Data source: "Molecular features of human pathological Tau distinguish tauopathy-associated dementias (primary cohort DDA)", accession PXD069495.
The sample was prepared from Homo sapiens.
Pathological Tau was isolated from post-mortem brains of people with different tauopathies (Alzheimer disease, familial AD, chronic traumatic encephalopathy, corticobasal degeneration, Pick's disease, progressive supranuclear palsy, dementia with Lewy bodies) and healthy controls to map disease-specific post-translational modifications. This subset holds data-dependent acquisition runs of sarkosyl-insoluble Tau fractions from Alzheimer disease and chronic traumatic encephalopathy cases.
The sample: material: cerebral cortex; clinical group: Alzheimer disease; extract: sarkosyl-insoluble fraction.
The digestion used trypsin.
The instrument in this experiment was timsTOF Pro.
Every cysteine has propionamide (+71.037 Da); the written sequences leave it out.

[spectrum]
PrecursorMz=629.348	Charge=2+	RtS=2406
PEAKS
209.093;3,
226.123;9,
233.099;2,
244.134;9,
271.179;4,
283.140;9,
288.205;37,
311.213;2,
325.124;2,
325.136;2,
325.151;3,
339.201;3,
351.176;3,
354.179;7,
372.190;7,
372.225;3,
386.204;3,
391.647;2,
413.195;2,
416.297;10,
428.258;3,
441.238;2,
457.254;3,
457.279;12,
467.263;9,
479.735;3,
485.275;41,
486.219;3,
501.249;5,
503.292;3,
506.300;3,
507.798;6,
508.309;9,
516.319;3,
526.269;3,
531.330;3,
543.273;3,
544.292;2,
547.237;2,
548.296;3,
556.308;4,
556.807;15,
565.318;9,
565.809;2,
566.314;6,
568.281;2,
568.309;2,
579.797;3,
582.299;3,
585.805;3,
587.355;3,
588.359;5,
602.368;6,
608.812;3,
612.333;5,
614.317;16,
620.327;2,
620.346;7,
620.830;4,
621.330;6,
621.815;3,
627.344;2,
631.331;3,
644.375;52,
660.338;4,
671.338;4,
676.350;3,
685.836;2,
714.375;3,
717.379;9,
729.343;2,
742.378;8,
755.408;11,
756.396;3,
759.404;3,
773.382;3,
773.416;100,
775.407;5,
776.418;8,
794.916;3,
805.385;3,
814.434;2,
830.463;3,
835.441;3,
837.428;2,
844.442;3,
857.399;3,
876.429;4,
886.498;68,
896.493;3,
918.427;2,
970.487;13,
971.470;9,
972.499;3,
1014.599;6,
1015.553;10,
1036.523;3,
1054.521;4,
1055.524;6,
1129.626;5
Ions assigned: 773.416 (y7), 886.498 (y8), 644.375 (y6), 485.275 (b5), 288.205 (y2), 614.317 (b6), 556.807 (y10-NH3(2+)), 970.487 (b10), 457.279 (a5), 755.408 (y7-H2O), 565.318 (y10(2+)), 467.263 (b5-H2O), 742.378 (b8), 372.190 (b4), 620.346 (prec-H2O(2+)), 354.179 (b4-H2O), 507.798 (y9(2+)), 621.330 (prec-NH3(2+)+i), 1014.599 (y9), 1129.626 (y10), 271.179 (y2-NH3), 671.338 (b7), 620.830 (prec-NH3(2+)), 556.308 (y10-H2O(2+)), 756.396 (y7-NH3), 516.319 (y4), 587.355 (y5), 386.204 (y3-NH3), 627.344 (y6-NH3)
Interpretation: GADKIEGAIDIR, 0.99
Calculated mass: 1256.6725 Da | Share of listed intensity explained: 63% | Backbone bonds with an ion: 8 of 11 | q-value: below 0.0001 | Protein: 1-phosphatidylinositol 4,5-bisphosphate phosphodiesterase gamma-1 (PLCG1, P19174) | Residues: 65-76 | Species: Homo sapiens | Observed mass: 1256.681 Da | Stretches of unproven order: G1-A2, I9-D10, I11-R12